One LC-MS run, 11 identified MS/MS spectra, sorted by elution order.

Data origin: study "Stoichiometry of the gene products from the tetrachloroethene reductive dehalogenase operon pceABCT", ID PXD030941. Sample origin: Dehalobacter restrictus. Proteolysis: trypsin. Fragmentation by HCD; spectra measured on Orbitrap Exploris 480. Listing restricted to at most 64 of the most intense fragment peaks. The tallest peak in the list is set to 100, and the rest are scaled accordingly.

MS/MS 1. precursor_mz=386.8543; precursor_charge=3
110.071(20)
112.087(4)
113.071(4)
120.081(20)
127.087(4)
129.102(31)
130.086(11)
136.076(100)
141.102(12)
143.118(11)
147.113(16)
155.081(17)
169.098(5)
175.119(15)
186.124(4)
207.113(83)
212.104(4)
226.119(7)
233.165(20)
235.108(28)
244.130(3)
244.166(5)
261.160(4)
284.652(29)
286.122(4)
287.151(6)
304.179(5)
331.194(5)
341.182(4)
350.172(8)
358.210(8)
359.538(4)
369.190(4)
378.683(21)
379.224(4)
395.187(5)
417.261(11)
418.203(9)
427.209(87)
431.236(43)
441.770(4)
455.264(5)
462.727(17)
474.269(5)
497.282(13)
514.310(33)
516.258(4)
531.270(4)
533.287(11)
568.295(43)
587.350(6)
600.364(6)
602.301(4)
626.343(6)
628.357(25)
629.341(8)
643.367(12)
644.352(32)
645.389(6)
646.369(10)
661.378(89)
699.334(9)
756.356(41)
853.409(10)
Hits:
#1 AYAPGMHGQAR - 99%
Mods: none
Calculated monoisotopic mass: 1157.5400 Da
Observed mass: 1157.541 Da
Ions assigned: 110.071: imm(H), 112.087: imm(R-NH3), 127.087: internal PG-CO, 136.076: imm(Y), 141.102: internal AP-CO, 155.081: internal PG, 169.098: internal AP, 175.119: y1, 207.113: a2, 226.119: internal APG, 235.108: b2, 284.652: y5(2+), 286.122: internal PGM, 350.172: y6(2+), 378.683: y7(2+), 427.209: y8(2+), 431.236: y4, 462.727: y9(2+), 568.295: y5, 699.334: y6, 756.356: y7, 853.409: y8

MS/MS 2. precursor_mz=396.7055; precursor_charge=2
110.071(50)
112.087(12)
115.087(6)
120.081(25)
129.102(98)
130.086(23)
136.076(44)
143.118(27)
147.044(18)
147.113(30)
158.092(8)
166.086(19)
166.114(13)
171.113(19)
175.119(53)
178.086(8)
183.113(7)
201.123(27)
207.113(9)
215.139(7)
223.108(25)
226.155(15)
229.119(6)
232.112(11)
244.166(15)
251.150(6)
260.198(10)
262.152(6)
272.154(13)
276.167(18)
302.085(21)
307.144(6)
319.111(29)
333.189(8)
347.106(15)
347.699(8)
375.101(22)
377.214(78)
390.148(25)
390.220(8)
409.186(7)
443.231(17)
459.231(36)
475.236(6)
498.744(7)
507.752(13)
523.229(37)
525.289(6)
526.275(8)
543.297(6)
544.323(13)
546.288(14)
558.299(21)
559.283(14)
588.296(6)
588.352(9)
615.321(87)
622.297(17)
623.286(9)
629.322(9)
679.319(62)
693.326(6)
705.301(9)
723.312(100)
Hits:
#1 LGVNM(+15.99)SR - 99%
Mods: oxidation on M5
Calculated monoisotopic mass: 791.3960 Da
Observed mass: 791.396 Da
Ions assigned: 112.087: imm(R-NH3), 143.118: a2, 158.092: y1-NH3, 171.113: b2, 175.119: y1, 262.152: y2, 409.186: y3, 459.231: y4-CH4SO, 523.229: y4, 558.299: y5-CH4SO, 615.321: y6-CH4SO, 622.297: y5, 679.319: y6

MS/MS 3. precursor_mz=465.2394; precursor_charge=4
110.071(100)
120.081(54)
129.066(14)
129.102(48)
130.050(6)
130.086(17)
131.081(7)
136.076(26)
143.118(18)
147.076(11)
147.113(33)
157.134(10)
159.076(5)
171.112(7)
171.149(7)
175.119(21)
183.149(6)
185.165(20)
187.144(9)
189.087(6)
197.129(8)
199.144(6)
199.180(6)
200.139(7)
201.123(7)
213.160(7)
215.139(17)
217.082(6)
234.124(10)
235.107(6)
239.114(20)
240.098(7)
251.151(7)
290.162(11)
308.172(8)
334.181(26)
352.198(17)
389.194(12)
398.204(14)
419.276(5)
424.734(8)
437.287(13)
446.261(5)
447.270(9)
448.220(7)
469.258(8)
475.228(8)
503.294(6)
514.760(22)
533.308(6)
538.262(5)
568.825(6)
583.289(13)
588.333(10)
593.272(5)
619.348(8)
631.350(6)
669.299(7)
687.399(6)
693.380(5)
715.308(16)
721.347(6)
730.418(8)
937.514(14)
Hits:
#1 EQTDFTAKPHELSNIK - 90%
Mods: none
Calculated monoisotopic mass: 1856.9268 Da
Observed mass: 1856.928 Da
Ions assigned: 110.071: imm(H), 120.081: imm(F), 129.102: y1-H2O, 130.086: y1-NH3, 147.113: y1, 240.098: b2-H2O, 352.198: y6(2+), 469.258: y8(2+), 533.308: y9(2+), 568.825: y10(2+), 619.348: y11(2+), 937.514: y8

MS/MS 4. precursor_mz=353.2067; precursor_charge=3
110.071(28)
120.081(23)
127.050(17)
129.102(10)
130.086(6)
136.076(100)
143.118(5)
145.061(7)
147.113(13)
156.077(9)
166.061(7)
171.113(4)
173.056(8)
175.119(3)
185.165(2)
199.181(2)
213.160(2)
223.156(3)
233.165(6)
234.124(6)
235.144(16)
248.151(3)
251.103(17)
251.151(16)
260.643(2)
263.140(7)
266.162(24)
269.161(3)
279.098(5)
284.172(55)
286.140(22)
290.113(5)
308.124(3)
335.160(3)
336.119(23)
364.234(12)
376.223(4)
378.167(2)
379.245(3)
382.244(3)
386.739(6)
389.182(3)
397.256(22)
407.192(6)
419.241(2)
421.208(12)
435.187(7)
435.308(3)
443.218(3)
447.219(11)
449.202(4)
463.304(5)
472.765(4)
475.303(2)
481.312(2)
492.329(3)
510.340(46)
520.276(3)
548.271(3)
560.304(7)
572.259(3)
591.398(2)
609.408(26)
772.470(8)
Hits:
#1 IGDYVLIHK - 99%
Mods: none
Calculated monoisotopic mass: 1056.5968 Da
Observed mass: 1056.598 Da
Ions assigned: 110.071: imm(H), 129.102: y1-H2O, 130.086: y1-NH3, 136.076: imm(Y), 143.118: a2, 145.061: internal GD-CO, 147.113: y1, 171.113: b2, 173.056: internal GD, 185.165: internal VL-CO, 213.160: internal VL, 223.156: internal IH-CO, 235.144: internal YV-CO, 251.103: internal DY-CO, 251.151: internal IH, 263.140: internal YV, 266.162: y2-H2O, 279.098: internal DY, 284.172: y2, 286.140: b3, 336.119: internal GDY, 364.234: internal LIH, 376.223: internal YVL, 378.167: internal DYV, 379.245: y3-H2O, 386.739: y6(2+), 397.256: y3, 421.208: a4, 435.187: internal GDYV, 449.202: b4, 463.304: internal VLIH, 472.765: y8(2+), 492.329: y4-H2O, 510.340: y4, 520.276: a5, 548.271: b5, 609.408: y5, 772.470: y6

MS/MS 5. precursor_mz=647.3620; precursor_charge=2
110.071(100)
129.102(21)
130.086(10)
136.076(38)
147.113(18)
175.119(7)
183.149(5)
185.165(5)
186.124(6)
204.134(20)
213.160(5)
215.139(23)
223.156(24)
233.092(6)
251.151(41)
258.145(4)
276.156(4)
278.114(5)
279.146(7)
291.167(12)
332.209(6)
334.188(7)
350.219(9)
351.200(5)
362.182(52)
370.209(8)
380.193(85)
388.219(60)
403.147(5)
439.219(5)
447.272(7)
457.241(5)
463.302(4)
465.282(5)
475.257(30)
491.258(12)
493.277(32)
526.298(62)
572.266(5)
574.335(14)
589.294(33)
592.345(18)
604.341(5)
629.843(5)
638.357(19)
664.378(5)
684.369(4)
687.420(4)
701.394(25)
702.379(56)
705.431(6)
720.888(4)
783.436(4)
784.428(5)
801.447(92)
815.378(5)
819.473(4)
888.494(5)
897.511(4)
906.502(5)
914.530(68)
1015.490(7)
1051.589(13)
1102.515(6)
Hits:
#1 EIHLVINSPSGK - 99%
Mods: none
Calculated monoisotopic mass: 1292.7089 Da
Observed mass: 1292.709 Da
Ions assigned: 110.071: imm(H), 129.102: y1-H2O, 130.086: y1-NH3, 147.113: y1, 185.165: internal LV-CO, 186.124: y2-H2O, 204.134: y2, 213.160: internal LV, 215.139: a2, 223.156: internal IH-CO, 251.151: internal IH, 291.167: y3, 350.219: internal HLV, 362.182: b3-H2O, 370.209: y4-H2O, 380.193: b3, 388.219: y4, 457.241: y5-H2O, 463.302: internal IHLV, 465.282: a4, 493.277: b4, 526.298: y10(2+), 572.266: y6-NH3, 574.335: b5-H2O, 589.294: y6, 592.345: b5, 638.357: p-H2O(2+), 684.369: y7-H2O, 687.420: b6-H2O, 702.379: y7, 705.431: b6, 783.436: y8-H2O, 784.428: y8-NH3, 801.447: y8, 819.473: b7, 888.494: b8-H2O, 897.511: y9-NH3, 906.502: b8, 914.530: y9, 1051.589: y10
Further peaks fit a co-eluting peptide: TPEGDFRDIAHPISSAAR, charge 3, m/z 647.33; its peaks: 175.119: y1, 491.258: y5, 604.341: y6, 701.394: y7, 1102.515: b10

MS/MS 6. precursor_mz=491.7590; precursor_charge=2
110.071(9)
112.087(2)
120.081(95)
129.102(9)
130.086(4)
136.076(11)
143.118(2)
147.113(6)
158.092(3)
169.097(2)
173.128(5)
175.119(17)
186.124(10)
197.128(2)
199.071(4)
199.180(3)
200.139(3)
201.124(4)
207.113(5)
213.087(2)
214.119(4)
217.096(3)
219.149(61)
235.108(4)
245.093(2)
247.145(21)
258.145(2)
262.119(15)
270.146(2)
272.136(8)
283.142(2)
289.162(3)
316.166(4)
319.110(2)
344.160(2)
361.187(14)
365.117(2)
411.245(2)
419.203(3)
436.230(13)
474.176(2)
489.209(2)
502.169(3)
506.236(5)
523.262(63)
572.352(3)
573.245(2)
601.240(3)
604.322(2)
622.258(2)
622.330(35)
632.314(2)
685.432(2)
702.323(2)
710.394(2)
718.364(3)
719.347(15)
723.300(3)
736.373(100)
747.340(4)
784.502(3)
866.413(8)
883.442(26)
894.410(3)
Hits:
#1 VFNVSFNR - 99%
Mods: none
Calculated monoisotopic mass: 981.5032 Da
Observed mass: 981.503 Da
Ions assigned: 112.087: imm(R-NH3), 120.081: imm(F), 158.092: y1-NH3, 175.119: y1, 186.124: internal NV-CO, 207.113: internal SF-CO, 214.119: internal NV, 217.096: internal SF-H2O, 219.149: a2, 235.108: internal SF, 247.145: b2, 262.119: internal FN, 272.136: y2-NH3, 289.162: y2, 344.160: b3-NH3, 361.187: b3, 419.203: y3-NH3, 436.230: y3, 506.236: y4-NH3, 523.262: y4, 604.322: y5-H2O, 622.330: y5, 718.364: y6-H2O, 719.347: y6-NH3, 736.373: y6, 866.413: y7-NH3, 883.442: y7

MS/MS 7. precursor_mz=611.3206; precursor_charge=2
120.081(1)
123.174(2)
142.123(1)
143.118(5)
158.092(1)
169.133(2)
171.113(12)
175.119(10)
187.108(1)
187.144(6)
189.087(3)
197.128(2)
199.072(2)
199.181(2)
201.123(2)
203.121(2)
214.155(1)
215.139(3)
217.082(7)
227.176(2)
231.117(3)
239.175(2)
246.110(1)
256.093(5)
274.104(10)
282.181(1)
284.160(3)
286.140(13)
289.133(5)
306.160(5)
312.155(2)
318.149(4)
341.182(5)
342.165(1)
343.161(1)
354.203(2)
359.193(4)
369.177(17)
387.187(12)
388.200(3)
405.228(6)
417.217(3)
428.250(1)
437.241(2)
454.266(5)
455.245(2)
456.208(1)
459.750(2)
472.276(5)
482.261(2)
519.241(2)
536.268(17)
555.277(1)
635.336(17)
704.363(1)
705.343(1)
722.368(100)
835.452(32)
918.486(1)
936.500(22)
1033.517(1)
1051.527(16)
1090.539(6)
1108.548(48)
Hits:
#1 IGDTISVMVMR - 99%
Mods: none
Calculated monoisotopic mass: 1220.6257 Da
Observed mass: 1220.627 Da
Ions assigned: 143.118: a2, 158.092: y1-NH3, 171.113: b2, 175.119: y1, 187.108: internal SV, 187.144: internal TI-CO, 189.087: internal DT-CO, 197.128: internal TI-H2O, 199.072: internal DT-H2O, 201.123: internal IS, 203.121: internal VM-CO, 215.139: internal TI, 217.082: internal DT, 231.117: internal VM, 256.093: internal GDT-H2O, 274.104: internal GDT, 286.140: b3, 289.133: y2-NH3, 306.160: y2, 318.149: internal SVM, 359.193: a4, 369.177: b4-H2O, 387.187: b4, 388.200: y3-NH3, 405.228: y3, 417.217: internal SVMV, 459.750: y8-H2O(2+), 482.261: b5-H2O, 519.241: y4-NH3, 536.268: y4, 635.336: y5, 704.363: y6-H2O, 705.343: y6-NH3, 722.368: y6, 835.452: y7, 918.486: y8-H2O, 936.500: y8, 1033.517: y9-H2O, 1051.527: y9, 1090.539: y10-H2O, 1108.548: y10

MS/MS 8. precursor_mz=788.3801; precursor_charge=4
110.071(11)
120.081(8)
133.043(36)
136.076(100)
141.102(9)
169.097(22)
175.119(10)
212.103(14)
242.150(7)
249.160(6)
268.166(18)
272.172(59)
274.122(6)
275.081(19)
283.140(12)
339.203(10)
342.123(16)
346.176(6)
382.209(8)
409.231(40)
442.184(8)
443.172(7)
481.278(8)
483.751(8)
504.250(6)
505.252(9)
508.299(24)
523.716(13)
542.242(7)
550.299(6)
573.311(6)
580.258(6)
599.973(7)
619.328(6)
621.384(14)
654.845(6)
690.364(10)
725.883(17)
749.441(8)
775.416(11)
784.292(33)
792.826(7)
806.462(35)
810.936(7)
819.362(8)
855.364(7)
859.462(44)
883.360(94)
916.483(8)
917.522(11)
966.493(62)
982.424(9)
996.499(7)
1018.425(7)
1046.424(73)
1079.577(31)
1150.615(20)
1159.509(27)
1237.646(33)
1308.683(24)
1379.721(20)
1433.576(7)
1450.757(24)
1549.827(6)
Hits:
#1 M(+15.99)GHPESEVYLC(+57.02)NPAVAAASAIC(+57.02)GQIVHPR - 99%
Mods: oxidation on M1, carbamidomethylation on C11 and carbamidomethylation on C22
Calculated monoisotopic mass: 3149.4845 Da
Observed mass: 3149.491 Da
Ions assigned: 110.071: imm(H), 133.043: imm(C(cam)), 136.076: imm(Y), 141.102: internal PA-CO, 169.097: internal PA, 175.119: y1, 212.103: internal NP, 242.150: internal QI, 268.166: internal PAV, 272.172: y2, 274.122: internal LC(+57.02), 275.081: internal C(+57.02)N, 283.140: internal NPA, 339.203: internal PAVA, 342.123: b3, 382.209: internal NPAV, 409.231: y3, 442.184: b8(2+), 443.172: internal C(+57.02)NPA, 481.278: internal PAVAAA, 483.751: y8(2+), 508.299: y4, 523.716: b9(2+), 542.242: internal PESEV, 573.311: y17(3+), 580.258: b10(2+), 619.328: y11(2+), 621.384: y5, 654.845: y12(2+), 690.364: y13(2+), 725.883: y14(2+), 749.441: y6, 775.416: y15(2+), 784.292: b7, 792.826: b14-NH3(2+), 806.462: y7, 810.936: y16(2+), 819.362: b8-CH4SO, 855.364: a8, 859.462: y17(2+), 883.360: b8, 916.483: y18(2+), 966.493: y8, 982.424: b9-CH4SO, 996.499: y19(2+), 1018.425: a9, 1046.424: b9, 1079.577: y9, 1150.615: y10, 1159.509: b10, 1237.646: y11, 1308.683: y12, 1379.721: y13, 1433.576: b12, 1450.757: y14, 1549.827: y15

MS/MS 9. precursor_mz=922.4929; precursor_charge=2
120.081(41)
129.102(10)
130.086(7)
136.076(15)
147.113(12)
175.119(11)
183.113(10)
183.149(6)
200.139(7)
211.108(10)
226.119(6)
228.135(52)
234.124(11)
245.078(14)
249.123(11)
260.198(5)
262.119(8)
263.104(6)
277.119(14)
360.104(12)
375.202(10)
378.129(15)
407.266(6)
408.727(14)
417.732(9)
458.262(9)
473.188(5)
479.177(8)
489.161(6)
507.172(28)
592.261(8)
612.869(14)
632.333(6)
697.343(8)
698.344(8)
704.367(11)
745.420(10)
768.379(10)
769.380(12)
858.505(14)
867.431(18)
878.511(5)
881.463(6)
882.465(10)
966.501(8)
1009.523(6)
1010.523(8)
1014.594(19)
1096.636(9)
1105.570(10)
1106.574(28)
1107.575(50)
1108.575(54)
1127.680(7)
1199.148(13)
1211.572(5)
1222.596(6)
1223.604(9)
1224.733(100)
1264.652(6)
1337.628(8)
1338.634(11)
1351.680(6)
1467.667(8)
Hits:
#1 FDDELPLGVILEEARK - 99%
Mods: none
Calculated monoisotopic mass: 1842.9727 Da
Observed mass: 1842.971 Da
Ions assigned: 120.081: imm(F), 129.102: y1-H2O, 130.086: y1-NH3, 147.113: y1, 263.104: b2, 360.104: internal DDE, 378.129: b3, 473.188: internal DDEL, 479.177: a4, 489.161: b4-H2O, 507.172: b4, 612.869: y11(2+), 632.333: y5, 745.420: y6, 858.505: y7, 1014.594: y9, 1127.680: y10, 1224.733: y11

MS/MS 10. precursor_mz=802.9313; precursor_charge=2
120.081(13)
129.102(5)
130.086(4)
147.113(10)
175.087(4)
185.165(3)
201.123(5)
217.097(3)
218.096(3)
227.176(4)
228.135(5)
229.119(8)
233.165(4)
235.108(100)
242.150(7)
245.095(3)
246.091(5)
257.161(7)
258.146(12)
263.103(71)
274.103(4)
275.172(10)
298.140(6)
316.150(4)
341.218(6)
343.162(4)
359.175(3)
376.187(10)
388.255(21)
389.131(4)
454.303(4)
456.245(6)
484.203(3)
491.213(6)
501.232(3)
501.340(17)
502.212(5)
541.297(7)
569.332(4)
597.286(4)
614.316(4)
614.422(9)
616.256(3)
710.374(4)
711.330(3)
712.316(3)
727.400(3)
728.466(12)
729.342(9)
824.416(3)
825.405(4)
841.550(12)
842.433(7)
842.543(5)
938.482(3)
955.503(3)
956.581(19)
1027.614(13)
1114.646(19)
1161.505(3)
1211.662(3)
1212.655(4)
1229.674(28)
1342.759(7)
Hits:
#1 DFLDSADLNLLLQK - 99%
Mods: none
Calculated monoisotopic mass: 1603.8457 Da
Observed mass: 1603.848 Da
Ions assigned: 120.081: imm(F), 129.102: y1-H2O, 130.086: y1-NH3, 147.113: y1, 201.123: internal LD-CO, 227.176: internal LL, 228.135: internal LN, 229.119: internal LD, 235.108: a2, 242.150: internal LQ, 245.095: b2-H2O, 257.161: y2-H2O, 258.146: y2-NH3, 263.103: b2, 274.103: internal DSA, 275.172: y2, 298.140: internal LDS-H2O, 316.150: internal LDS, 341.218: internal LNL, 343.162: internal DLN, 376.187: b3, 388.255: y3, 389.131: internal DSAD, 454.303: internal LNLL, 456.245: internal DLNL, 491.213: b4, 501.340: y4, 614.422: y5, 728.466: y6, 841.550: y7, 956.581: y8, 1027.614: y9, 1114.646: y10, 1211.662: y11-H2O, 1212.655: y11-NH3, 1229.674: y11, 1342.759: y12

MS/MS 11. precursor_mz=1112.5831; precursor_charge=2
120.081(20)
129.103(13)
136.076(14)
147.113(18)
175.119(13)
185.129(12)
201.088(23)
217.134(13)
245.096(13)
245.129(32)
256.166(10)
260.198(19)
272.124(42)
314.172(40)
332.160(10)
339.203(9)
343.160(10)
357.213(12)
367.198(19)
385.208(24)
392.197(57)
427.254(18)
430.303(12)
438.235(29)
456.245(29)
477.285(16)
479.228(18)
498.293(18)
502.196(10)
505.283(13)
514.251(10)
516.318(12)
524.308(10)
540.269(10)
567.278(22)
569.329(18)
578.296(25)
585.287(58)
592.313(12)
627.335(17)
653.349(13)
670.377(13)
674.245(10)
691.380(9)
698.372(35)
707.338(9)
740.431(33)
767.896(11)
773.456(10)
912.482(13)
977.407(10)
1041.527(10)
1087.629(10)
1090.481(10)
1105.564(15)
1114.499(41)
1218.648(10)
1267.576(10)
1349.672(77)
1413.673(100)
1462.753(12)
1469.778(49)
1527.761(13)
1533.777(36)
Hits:
#1 VSPFFIPM(+15.99)AISNMASGNIAIK - 90%
Mods: oxidation on M8
Calculated monoisotopic mass: 2223.1432 Da
Observed mass: 2223.152 Da
Ions assigned: 120.081: imm(F), 129.103: y1-H2O, 147.113: y1, 256.166: a3, 260.198: y2, 578.296: b5, 691.380: b6, 773.456: y8, 1105.564: y11, 1218.648: y12, 1469.778: y15-CH4SO, 1533.777: y15